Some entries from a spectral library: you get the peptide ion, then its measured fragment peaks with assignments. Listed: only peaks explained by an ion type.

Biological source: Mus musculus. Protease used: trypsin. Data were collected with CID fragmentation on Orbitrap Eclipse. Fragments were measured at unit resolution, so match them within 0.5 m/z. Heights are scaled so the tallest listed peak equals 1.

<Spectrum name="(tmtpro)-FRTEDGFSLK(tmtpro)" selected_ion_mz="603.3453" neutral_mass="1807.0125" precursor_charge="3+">
<mz>451.3 452.1 477.6 550.3 564.5 597.5 651.5 855.5 856.4 953.5</mz>
<i>0.13 0.04 1.00 0.04 0.06 0.13 0.10 0.27 0.15 0.04</i>
<ion>"y1" "y1 isotope" "b5(2+)" "y7(2+)" "y2" "precursor-H2O(3+)" "y3" "y5" "y5 isotope" "b5"</ion>
</Spectrum>
ID confidence: very strong, 99%

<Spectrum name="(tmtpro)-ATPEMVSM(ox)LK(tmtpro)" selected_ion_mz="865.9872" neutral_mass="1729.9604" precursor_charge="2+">
<mz>451.5 477.4 798.4 897.4 933.5 1028.6 1254.8 1280.6 1355.8</mz>
<i>0.25 0.68 0.27 0.35 0.36 0.23 1.00 0.28 0.58</i>
<ion>"y1" "b2" "y4" "y5" "b6" "y6" "y8" "b9" "y9"</ion>
</Spectrum>
ID confidence: very strong, 99%

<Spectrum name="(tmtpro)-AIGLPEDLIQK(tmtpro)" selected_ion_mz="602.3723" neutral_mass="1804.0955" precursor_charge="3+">
<mz>346.7 451.2 452.2 500.8 548.4 557.4 574.0 579.4 580.4 613.9 659.3 1113.7 1226.8</mz>
<i>0.28 0.83 0.09 0.19 0.18 0.40 0.12 0.65 0.32 1.00 0.23 0.09 0.12</i>
<ion>"y3(2+)" "y1" "y1 isotope" "b7(2+)" "b8-H2O(2+)" "b8(2+)" "y7(2+)" "y2" "y2 isotope" "b9(2+)" "b4 or y9(2+)" "b8" "b9"</ion>
</Spectrum>
ID confidence: very strong, 99%

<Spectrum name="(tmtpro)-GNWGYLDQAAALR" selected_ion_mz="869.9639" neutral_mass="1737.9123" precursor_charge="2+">
<mz>476.4 629.3 630.5 634.2 662.2 860.7 1077.6 1110.5 1263.4 1380.6 1564.7</mz>
<i>0.08 0.80 0.11 0.12 0.16 0.12 0.16 1.00 0.16 0.14 0.10</i>
<ion>"b2" "y6" "y6 isotope" "a3" "b3" "precursor-H2O(2+)" "y10" "b7" "y11" "b10" "b12"</ion>
</Spectrum>
ID confidence: very strong, 99%